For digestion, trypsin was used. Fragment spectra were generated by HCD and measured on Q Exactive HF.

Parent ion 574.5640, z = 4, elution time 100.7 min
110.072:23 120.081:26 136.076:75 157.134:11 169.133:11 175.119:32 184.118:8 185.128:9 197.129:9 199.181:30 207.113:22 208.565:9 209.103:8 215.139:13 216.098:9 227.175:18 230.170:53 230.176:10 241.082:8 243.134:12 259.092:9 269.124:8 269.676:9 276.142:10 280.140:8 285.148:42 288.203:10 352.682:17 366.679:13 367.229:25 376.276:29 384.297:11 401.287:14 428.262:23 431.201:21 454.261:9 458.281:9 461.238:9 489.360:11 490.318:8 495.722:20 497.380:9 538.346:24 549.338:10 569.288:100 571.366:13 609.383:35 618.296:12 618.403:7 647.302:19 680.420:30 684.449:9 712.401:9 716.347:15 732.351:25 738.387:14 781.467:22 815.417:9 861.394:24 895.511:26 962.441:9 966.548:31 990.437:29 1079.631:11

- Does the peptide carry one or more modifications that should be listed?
  Yes, the peptide is modified: a TMT 6/10/11-plex tag on the N-terminus.

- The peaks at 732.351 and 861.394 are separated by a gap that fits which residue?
  The difference is 129.043, which corresponds to glutamate (E), residue mass 129.043.

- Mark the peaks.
  175.119 = y1 +R; 288.203 = y2 +I; 401.287 = y3 +I; 538.346 = y4 +H; 269.676 = y4(2+); 609.383 = y5 +A; 680.420 = y6 +A; 781.467 = y7 +T; 895.511 = y8 +N; 966.548 = y9 +A; 1079.631 = y10 +L; 367.229 = b1 +[TMT6plex]-H; 184.118 = b1(2+); 454.261 = b2 +S; 569.288 = b3 +D; 285.148 = b3(2+); 732.351 = b4 +Y; 366.679 = b4(2+); 861.394 = b5 +E; 431.201 = b5(2+); 990.437 = b6 +E; 495.722 = b6(2+); 276.142 = b3-H2O(2+); 962.441 = a6; 157.134 = int LA-CO; 185.128 = int LA; 199.181 = int LL-CO; 209.103 = int AH; 215.139 = int EL-CO; 216.098 = int NT; 227.175 = int LL; 241.082 = int EE-H2O; 243.134 = int EL; 259.092 = int EE; 280.140 = int AAH; 110.072 = Imm-H; 136.076 = Imm-Y; 230.170 = cleaved tag

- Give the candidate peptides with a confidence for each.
  [TMT6plex]-HSDYEELLLANTAAHIIR [99%]

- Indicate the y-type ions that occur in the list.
  y1, y2, y3, y4, y5, y6, y7, y8, y9 and y10.

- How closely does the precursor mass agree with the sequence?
  The calculated m/z equals 574.5628; accordingly, the error equals +2.0 ppm.

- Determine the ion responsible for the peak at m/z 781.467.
  Identity of m/z 781.467: y7 - the last 7 residues (TAAHIIR), charge 1+.